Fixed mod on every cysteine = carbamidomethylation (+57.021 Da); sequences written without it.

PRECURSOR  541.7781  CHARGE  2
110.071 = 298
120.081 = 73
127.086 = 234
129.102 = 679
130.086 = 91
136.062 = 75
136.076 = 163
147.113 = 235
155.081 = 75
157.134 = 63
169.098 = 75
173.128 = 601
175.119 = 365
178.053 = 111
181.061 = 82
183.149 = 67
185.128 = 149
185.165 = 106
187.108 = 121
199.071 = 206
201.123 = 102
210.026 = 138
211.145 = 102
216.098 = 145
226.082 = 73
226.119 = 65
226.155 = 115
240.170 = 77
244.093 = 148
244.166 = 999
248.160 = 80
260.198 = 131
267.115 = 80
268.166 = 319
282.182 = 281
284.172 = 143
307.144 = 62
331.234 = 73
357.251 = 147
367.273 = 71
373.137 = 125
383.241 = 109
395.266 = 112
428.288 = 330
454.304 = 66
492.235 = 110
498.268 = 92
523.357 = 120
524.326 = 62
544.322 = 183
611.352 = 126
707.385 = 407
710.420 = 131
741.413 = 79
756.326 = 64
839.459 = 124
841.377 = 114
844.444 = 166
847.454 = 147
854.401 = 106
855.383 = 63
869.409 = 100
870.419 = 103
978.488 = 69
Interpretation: NEEVIDVHK (very strong, 99%)
Modifications: none | Molecular formula: C46H75N13O17 | Calculated monoisotopic mass: 1081.5404 Da | Explained intensity: 24% | Bonds covered: 7 of 8 | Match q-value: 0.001 | Protein match: Nucleolar MIF4G domain-containing protein 1 (Nom1, Q3UFM5) | Position in protein: 340-348 | Taxon: Mus musculus | Residues whose order the peaks leave open: N1-E2
What each peak is: 147.113 is y1 | 284.172 is y2 | 383.241 is y3 | 498.268 is y4 | 611.352 is y5 | 710.420 is y6 | 839.459 is y7 | 244.093 is b2 | 373.137 is b3 | 129.102 is y1-H2O | 130.086 is y1-NH3 | 226.082 is b2-H2O | 216.098 is a2 | 110.071 is imm H

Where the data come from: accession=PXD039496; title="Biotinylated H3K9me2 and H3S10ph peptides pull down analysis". In terms of species, the sample is from Mus musculus. Experimental condition: strain: EGFP-SSC cell line; material: spermatogonial stem cell lysate; treatment: H3K9me2 peptide bait; time: 48 h differentiation co-culture; extract: biotin-streptavidin peptide pull-down, on-bead digest. Digestion enzyme: trypsin. Acquisition instrument: Orbitrap Fusion Lumos. Note that fragments of known charge are reported as if singly charged.